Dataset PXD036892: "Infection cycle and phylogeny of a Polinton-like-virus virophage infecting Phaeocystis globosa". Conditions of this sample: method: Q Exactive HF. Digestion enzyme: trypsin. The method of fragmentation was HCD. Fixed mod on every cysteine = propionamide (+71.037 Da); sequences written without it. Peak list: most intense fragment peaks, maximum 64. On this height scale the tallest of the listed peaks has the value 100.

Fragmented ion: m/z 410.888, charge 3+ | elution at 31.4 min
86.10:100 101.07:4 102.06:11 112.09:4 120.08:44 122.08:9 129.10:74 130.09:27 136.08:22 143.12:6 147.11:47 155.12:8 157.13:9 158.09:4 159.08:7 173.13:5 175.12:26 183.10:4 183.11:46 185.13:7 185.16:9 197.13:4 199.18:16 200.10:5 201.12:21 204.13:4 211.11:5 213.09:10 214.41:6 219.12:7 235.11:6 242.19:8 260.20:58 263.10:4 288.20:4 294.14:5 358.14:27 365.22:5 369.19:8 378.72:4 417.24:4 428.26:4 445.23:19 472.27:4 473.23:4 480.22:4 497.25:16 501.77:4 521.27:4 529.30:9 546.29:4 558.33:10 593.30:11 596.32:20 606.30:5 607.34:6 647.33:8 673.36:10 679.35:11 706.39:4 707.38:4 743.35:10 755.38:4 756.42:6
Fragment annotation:
- immonium L/I, 86.10
- immonium Q, 101.07
- a1, 102.06
- immonium R-NH3, 112.09
- y1-H2O, 129.10
- y1-NH3, 130.09
- y1, 147.11
- a2, 201.12
- b2-H2O, 211.11
- y2-H2O, 242.19
- y2, 260.20
- b3-H2O, 358.14
- int. RPD, 369.19
- y6^2, 378.72
- y7^2, 428.26
- y4, 472.27
- int. QRPD, 497.25
- y8^2, 501.77
Candidate peptides: {"EVM(ox)VQRPDLK": 0.99}
Mods: oxidation on M3 | Elemental formula: C52H91N15O17S | Explained intensity: 49% | Protein: RNA helicase (PANT1444_LOCUS8808, A0A7S0EJ64) | Residues: 43-52 | Residues whose order the peaks leave open: E1-V2, Q5-R6, P7-D8
Probable second peptide in the scan: KTNEITEELR, charge 3, m/z 411.55; its peaks: y1 175.12, y2 288.20, y3 417.24, b4 473.23, y4 546.29, y5 647.33